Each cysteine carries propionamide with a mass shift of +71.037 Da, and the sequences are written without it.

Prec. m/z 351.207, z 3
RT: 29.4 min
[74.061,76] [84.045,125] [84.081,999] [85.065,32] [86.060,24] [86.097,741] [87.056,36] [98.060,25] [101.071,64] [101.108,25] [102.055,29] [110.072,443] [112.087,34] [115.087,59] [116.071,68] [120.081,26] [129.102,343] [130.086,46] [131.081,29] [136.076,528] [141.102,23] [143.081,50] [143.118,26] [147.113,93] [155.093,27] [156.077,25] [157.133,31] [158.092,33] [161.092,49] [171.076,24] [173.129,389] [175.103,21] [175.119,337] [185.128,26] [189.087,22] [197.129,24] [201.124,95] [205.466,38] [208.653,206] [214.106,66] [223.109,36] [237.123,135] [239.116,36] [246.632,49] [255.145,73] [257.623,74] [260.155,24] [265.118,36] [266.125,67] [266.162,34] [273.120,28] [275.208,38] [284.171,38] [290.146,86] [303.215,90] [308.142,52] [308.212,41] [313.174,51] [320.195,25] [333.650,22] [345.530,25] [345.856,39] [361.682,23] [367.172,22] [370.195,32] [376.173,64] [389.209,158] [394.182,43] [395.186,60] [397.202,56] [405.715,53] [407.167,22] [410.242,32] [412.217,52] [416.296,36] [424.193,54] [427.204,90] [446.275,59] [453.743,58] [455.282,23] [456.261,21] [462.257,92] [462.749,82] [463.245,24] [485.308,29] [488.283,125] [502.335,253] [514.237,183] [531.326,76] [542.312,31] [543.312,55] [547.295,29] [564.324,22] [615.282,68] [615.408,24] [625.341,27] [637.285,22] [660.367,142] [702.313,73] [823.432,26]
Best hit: KLANHVVDR
Confidence: almost certain
Molecular formula: C45H78N16O13
Intensity explained: 38%
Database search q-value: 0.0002
Protein match: Mediator of RNA polymerase II transcription subunit 13 (MED13, Q9UHV7)
Protein positions: 370-378
Species: Homo sapiens
Precursor neutral mass: 1050.599 Da
Residues the ladder does not order: none
Annotated peaks:
- 175.119: y1
- 290.146: y2
- 488.283: y4
- 625.341: y5
- 313.174: y5 2+
- 370.195: y6 2+
- 405.715: y7 2+
- 462.257: y8 2+
- 564.324: b5
- 158.092: y1-NH3
- 273.120: y2-NH3
- 361.682: y6-NH3 2+
- 397.202: y7-NH3 2+
- 453.743: y8-NH3 2+
- 410.242: b4-NH3
- 547.295: b5-NH3
- 101.108: a1
- 345.530: parent-NH3 3+
- 84.081: imm(K-NH3)
- 86.097: imm(L/I)
- 87.056: imm(N)
- 110.072: imm(H)
- 112.087: imm(R-NH3)

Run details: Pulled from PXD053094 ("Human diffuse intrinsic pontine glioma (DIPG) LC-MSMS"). The biological source of the sample is Homo sapiens. Conditions of this sample: material: anti-Flag immunoprecipitate from whole-cell lysate; extract: Flag affinity pull-down, SDS-PAGE gel bands. Cleaved with trypsin. Instrument: Q Exactive HF, HCD.